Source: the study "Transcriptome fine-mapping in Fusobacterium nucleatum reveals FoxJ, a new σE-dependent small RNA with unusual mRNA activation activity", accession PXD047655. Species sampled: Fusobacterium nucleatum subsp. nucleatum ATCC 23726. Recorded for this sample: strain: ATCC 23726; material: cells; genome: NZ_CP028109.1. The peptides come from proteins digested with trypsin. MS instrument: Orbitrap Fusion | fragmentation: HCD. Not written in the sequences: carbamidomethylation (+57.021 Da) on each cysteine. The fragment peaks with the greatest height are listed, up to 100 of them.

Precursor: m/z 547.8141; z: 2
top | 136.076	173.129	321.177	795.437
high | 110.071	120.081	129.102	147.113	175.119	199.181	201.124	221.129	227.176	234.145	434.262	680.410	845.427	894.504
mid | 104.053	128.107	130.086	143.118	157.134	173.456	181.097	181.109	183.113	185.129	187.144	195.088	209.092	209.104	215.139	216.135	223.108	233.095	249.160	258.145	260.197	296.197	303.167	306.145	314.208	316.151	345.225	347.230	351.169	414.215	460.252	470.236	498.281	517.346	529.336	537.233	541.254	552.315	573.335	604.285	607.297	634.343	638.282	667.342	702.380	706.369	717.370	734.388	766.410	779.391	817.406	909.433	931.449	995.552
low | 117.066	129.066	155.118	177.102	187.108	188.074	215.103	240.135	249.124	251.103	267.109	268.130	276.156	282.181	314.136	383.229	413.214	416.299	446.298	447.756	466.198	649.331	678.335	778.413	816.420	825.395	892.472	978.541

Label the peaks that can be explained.
147.11 (y1 +K), 416.30 (y3 +LR), 517.35 (y4 +T), 680.41 (y5 +Y), 795.44 (y6 +D), 894.50 (y7 +V), 447.76 (y7++), 995.55 (y8 +T), 498.28 (y8++), 201.12 (b2 +VT), 129.10 (y1-H2O), 130.09 (y1-NH3), 778.41 (y6-NH3), 183.11 (b2-H2O), 282.18 (b3-H2O), 173.13 (a2), 316.15 (int TVD), 136.08 (imm(Y))

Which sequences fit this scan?
VTVDYTLRK, 0.99

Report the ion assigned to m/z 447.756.
The identity of the m/z 447.756 peak is y7++: the last 7 residues (VDYTLRK), charge 2+.

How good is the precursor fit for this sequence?
Referenced to the computed m/z of 547.8139, the error is +0.4 ppm.